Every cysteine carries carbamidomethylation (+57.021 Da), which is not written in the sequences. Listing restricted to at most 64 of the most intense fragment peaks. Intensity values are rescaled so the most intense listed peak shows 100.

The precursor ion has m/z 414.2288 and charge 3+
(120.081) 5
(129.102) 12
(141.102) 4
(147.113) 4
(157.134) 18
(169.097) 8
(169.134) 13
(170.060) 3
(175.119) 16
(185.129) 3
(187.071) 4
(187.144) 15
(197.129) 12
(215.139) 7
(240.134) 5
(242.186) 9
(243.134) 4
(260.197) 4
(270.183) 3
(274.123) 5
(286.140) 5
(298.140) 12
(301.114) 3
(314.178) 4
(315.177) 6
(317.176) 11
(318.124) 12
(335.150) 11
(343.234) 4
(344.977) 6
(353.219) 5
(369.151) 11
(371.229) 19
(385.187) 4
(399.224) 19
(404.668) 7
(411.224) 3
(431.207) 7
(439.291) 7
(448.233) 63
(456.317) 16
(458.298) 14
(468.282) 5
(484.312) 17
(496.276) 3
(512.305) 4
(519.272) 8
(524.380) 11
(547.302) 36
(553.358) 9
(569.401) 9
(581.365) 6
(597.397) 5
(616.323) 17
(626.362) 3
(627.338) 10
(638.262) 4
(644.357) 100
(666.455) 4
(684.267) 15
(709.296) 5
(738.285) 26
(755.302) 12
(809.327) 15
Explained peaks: y1 +R 175.119 | y4 +AAM 448.233 | y5 +A 519.272 | y6 +P 616.323 | b2 +TL 215.139 | y4-NH3 431.207 | b2-H2O 197.129 | a2 187.144
ID: TLPAEIPAAAMR
How sure: 90%
Formula: C54H93N15O16S | Calculated monoisotopic mass: 1239.6645 Da | Error: +0.0 ppm | Bond coverage: 5 of 11 | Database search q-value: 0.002

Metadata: Experimental condition: organism: Cuerna striata; material: spermatostyles (pooled from several males); extract: SDS-PAGE gel slice, in-gel tryptic digest; fraction: gel slice 4. Cleaved with trypsin. Which instrument? Orbitrap Fusion Lumos.